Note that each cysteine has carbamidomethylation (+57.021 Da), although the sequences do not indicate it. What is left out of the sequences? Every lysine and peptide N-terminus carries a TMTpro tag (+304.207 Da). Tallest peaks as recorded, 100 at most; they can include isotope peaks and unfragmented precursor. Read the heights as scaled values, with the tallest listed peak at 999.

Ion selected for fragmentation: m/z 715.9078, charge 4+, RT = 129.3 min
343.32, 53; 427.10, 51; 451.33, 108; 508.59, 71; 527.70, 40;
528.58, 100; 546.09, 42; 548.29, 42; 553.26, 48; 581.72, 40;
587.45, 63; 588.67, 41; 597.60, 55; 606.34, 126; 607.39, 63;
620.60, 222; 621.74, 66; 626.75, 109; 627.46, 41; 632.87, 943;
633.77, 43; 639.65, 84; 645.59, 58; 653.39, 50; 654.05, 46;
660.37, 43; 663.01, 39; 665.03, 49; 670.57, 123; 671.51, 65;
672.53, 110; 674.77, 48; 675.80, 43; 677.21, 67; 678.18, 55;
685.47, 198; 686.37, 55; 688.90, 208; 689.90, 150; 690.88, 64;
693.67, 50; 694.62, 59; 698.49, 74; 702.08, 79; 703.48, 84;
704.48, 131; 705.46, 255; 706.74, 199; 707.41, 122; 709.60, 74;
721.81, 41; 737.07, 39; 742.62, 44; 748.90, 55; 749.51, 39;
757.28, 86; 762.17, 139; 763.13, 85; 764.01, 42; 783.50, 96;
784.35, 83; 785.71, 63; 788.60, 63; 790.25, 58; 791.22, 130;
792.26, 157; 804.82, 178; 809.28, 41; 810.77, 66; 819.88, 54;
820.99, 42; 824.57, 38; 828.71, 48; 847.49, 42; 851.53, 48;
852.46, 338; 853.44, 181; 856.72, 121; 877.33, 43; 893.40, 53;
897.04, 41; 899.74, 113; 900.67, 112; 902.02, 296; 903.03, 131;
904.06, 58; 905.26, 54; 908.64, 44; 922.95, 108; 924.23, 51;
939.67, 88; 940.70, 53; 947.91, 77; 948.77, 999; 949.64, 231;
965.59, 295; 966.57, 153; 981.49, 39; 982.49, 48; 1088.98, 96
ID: VSDVFLPSEGFNFKPHK (99%)
Chemical formula: C116[13C]21H209N25[15N]6O34
Bond coverage: 8 of 16
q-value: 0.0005
Source protein: NEDD4-binding protein 2 (N4BP2, Q86UW6)
Species: Homo sapiens
Observed mass: 2859.602 Da
Order not shown by the fragments: V1-D3, P7-S8, G10-K14, P15-H16
Explained peaks:
451.33: y1
528.58: y8+++
606.34: b3
607.39: b3 13C
632.87: y11+++ or y5++
670.57: y12+++
685.47: y3
686.37: y3 13C
705.46: b4
792.26: y8++
852.46: b5
853.44: b5 13C
856.72: y9++
939.67: y11-H2O++
948.77: y11++
965.59: b6
966.57: b6 13C

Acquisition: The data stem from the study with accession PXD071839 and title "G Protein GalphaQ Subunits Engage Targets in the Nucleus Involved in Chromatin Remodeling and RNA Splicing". Sample: Homo sapiens. Sample conditions: strain: HEK293A; material: cells; extract: streptavidin pulldown of biotinylated proteins; multiplexed conditions: Galphaq(Q209L)-TurboID, Galphaq(wild type)-TurboID, TurboID-CaaX control. Proteins were subjected to digestion with trypsin. Mass spectrometer: Orbitrap Fusion. Fragmentation method: CID. Expect fragment mass errors of up to 0.5 m/z.